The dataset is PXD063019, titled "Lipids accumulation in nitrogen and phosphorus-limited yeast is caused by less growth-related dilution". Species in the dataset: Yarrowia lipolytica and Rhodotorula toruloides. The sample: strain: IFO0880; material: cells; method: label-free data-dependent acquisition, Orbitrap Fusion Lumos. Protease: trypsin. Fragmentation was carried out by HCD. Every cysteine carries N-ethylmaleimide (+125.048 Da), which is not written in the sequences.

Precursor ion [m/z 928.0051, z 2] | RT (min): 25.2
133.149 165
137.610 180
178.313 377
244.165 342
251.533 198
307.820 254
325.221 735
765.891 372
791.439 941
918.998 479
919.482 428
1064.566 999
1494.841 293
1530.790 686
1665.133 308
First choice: KPVPSTAASGPAPPPQQPK
Conf.: low, 60%
Measured neutral mass: 1853.996 Da
Fragment annotation:
244.165	y2
325.221	b3
765.891	y16++
791.439	y7
918.998	precursor-H2O++
919.482	precursor-NH3++
1064.566	b12
1530.790	y16